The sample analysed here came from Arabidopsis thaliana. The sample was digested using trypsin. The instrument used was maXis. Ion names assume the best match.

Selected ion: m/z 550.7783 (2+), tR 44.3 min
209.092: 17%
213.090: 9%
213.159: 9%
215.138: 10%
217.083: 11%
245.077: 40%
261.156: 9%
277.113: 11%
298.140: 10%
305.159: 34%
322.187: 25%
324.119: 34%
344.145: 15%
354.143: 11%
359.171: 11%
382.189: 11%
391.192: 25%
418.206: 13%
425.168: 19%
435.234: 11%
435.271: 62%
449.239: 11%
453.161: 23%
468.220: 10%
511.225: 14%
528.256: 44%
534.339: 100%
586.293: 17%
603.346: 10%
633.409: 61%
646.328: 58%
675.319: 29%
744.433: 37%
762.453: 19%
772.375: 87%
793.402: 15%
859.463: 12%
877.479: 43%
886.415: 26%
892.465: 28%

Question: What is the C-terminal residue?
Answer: R = arginine.

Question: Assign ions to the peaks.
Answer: 391.192 y3 +SER, 528.256 y4 +H, 675.319 y5 +F, 772.375 y6 +P, 886.415 y7 +N, 215.138 b2 +TL, 511.225 y4-NH3, 354.143 HSE internal, 359.171 NPF internal, 382.189 PFH internal

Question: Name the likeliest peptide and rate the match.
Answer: TLNPFHSER
Probability correct: 0.99

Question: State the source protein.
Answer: 26S proteasome non-ATPase regulatory subunit 2 homolog B (RPN1B, Q6XJG8), residues 759 to 767; number of other genes with the same peptide: 2.